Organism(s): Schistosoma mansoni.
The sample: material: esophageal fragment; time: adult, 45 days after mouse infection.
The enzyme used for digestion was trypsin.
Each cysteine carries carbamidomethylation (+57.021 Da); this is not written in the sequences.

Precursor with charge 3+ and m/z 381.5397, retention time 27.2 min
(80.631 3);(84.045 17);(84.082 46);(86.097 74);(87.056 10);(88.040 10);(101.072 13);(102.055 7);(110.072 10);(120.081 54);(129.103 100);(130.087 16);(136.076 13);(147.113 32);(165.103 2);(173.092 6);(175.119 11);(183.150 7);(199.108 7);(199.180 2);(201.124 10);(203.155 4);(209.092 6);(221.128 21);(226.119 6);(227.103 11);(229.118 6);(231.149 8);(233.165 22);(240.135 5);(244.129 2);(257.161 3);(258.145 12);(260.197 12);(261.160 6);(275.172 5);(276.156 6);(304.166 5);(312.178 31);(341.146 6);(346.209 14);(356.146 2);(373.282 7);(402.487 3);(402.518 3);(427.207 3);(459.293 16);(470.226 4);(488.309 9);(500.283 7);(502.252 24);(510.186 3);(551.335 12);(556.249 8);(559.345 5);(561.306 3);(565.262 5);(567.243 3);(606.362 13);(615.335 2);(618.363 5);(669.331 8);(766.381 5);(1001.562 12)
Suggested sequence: DKPENADLLK
Probability: 99%
Close rivals: none close
Modified residues: none; Chemical formula: C49H83N13O18; Theoretical neutral mass: 1141.5979 Da; Mass error: -0.6 ppm; Intensity explained: 47%; Bond coverage: 7 of 9; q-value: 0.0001; Residues the ladder does not order: D1-K2, P3-E4
Peak identities: {"y1-H2O": 129.103, "immonium L/I": 86.097, "immonium K-NH3": 84.082, "y1": 147.113, "immonium E-H2O": 84.045, "y1-NH3": 130.087, "y2": 260.197, "b2-NH3": 227.103, "a1": 88.040, "immonium N": 87.056, "y4": 488.309, "immonium E": 102.055, "y3": 373.282, "b2-H2O": 226.119, "internal-PEN": 341.146, "y5": 559.345, "b4": 470.226, "b5-NH3": 567.243, "b2": 244.129}